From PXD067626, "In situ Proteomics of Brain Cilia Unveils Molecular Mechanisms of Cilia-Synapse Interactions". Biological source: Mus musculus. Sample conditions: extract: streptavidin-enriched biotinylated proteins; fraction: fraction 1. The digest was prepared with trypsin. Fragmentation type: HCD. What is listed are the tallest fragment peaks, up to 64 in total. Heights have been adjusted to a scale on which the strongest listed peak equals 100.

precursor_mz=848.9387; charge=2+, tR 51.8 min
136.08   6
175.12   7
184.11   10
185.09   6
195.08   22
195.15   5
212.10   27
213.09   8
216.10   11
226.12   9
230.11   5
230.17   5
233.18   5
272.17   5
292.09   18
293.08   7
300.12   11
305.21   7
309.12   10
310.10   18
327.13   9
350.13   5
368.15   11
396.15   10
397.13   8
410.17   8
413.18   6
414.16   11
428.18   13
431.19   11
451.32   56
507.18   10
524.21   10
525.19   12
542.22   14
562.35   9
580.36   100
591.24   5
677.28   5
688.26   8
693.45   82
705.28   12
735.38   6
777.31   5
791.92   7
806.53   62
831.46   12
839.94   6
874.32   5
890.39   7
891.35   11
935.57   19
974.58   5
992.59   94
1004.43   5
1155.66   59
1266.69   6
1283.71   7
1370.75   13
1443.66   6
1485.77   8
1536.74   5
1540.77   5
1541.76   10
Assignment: NPDSQYGELIEK(tmtpro)
Match probability: 0.99
Could also be: none
Monoisotopic mass: 1695.8640 Da
Matched intensity: 83%
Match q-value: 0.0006
Protein: UMP-CMP kinase (Cmpk1, Q9DBP5)
Position in protein: 44-55
Observed mass: 1695.863 Da
Residues the ladder does not order: none
Matched peaks: 580.36 [y2] | 992.59 [y6] | 693.45 [y3] | 806.53 [y4] | 1155.66 [y7] | 451.32 [y1] | 212.10 [b2] | 195.08 [b2-NH3] | 935.57 [y5] | 310.10 [b3-NH3] | 542.22 [b5] | 1370.75 [y9] | 428.18 [PDSQ internal] | 525.19 [b5-NH3] | 705.28 [b6] | 891.35 [b8] | 414.16 [b4] | 300.12 [PDS internal] | 216.10 [SQ internal] | 309.12 [b3-H2O] | 184.11 [a2] | 524.21 [b5-H2O] | 396.15 [b4-H2O] | 327.13 [b3] | 562.35 [y2-H2O] | 688.26 [b6-NH3] | 213.09 [PD internal] | 397.13 [b4-NH3] | 1485.77 [y10] | 305.21 [cleaved tag] | 1283.71 [y8] | 791.92 [y11²⁺] | 136.08 [immonium Y] | 185.09 [PD-CO internal] | 1266.69 [y8-NH3] | 839.94 [prec-H2O²⁺] | 974.58 [y6-H2O] | 350.13 [YGE internal] | 677.28 [a6] | 591.24 [PDSQY internal] | 1004.43 [b9] | 874.32 [b8-NH3]